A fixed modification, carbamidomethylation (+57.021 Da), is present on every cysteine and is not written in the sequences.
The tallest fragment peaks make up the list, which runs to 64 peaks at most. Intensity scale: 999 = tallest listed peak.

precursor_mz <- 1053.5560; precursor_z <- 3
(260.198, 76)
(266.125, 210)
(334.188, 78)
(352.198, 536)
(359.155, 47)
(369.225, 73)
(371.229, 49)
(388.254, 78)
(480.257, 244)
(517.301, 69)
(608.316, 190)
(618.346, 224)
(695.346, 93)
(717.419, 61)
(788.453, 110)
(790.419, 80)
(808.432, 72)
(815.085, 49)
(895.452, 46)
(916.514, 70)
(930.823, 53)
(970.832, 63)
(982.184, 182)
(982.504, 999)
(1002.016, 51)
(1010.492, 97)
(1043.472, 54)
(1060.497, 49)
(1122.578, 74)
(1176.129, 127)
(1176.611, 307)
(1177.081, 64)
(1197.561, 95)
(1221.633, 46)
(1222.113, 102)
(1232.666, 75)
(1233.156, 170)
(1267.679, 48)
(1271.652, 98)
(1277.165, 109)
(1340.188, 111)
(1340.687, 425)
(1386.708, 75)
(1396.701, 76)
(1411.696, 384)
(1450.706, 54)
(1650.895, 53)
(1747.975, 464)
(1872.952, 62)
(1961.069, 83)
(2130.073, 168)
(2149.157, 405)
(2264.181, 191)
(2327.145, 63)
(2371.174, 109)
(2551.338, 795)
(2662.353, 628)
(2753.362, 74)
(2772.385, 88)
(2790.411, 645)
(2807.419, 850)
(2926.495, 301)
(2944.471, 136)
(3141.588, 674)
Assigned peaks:
* 2807.419 = y26
* 2551.338 = y24
* 2790.411 = y26-NH3
* 2662.353 = y25-NH3
* 352.198 = b3
* 1747.975 = y16
* 2149.157 = y20
* 1411.696 = b13
* 2926.495 = y27-H2O
* 480.257 = b4
* 618.346 = y5
* 266.125 = int HQ
* 2264.181 = y21
* 608.316 = b5
* 2130.073 = b20
* 2944.471 = y27
* 1176.129 = y22 2+
* 1340.188 = y25 2+
* 788.453 = y7
* 2371.174 = b22
* 1010.492 = b9
* 695.346 = b6
* 1961.069 = y18
* 790.419 = b7-H2O
* 334.188 = b3-H2O
* 388.254 = y3
* 260.198 = y2
* 1232.666 = y23 2+
* 2753.362 = b26-H2O
* 808.432 = b7
* 916.514 = y8
* 517.301 = y4
* 1177.081 = b22-H2O 2+
* 1872.952 = b18
* 717.419 = y6
* 1650.895 = y15
* 371.229 = y3-NH3
* 1267.679 = y24-NH3 2+
* 359.155 = int TEQ
* 895.452 = b8
* 1221.633 = b23 2+
Ranking:
- TLHQQSLSDTSGRPPPGLEQLQAVTEQLK: 99%
Precursor error: +3.0 ppm
Bond coverage: 20 of 28
Species: Sordaria macrospora
Measured neutral mass: 3157.646 Da
Residues the ladder does not order: T1-L2, T10-S11, G12-R13, P15-L18, E19-Q20, L28-K29

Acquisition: This sample is of Sordaria macrospora origin. Sample details: strain: R19027 (wild type); genotype: wild type; genome: PRJNA391581; material: mycelium; time: 7 days; medium: BMM liquid medium; method: trypsin digestion, pH 8. The digestion used trypsin.